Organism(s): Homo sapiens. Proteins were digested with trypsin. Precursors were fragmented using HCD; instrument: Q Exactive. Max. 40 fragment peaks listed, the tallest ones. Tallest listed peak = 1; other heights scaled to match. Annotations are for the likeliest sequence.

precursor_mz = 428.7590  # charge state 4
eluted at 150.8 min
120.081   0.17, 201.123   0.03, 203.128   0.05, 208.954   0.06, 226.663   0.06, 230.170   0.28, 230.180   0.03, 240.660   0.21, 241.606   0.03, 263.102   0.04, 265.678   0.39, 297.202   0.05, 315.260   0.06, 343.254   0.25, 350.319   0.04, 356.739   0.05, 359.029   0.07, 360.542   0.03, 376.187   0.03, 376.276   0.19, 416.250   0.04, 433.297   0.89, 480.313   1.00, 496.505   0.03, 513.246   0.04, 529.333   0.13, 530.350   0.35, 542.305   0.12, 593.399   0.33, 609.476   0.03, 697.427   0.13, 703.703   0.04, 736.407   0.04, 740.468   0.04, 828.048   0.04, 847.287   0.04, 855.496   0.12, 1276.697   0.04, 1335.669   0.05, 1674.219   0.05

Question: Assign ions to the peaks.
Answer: 376.276 y1, 433.297 y2, 530.350 y3, 265.678 y3++, 343.254 b1, 480.313 b2, 240.660 b2++, 593.399 b3, 297.202 b3++, 740.468 b4, 855.496 b5, 542.305 b7++, 315.260 a1, 263.102 internal FD, 376.187 internal LFD, 513.246 internal HLFD, 120.081 immonium F, 230.170 tag ion

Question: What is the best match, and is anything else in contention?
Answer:
1. [TMT6plex]-IHLFDIDVPGK[TMT6plex], secure

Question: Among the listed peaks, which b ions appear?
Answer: b1, b2, b3, b4, b5 and b7.

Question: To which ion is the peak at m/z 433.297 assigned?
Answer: The peak at m/z 433.297 belongs to y2, i.e. the last 2 residues (GK), charge 1+.

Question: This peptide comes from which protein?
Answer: Omega-amidase NIT2 (NIT2, Q9NQR4), residues 113 to 123.

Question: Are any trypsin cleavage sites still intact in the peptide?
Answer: None were missed.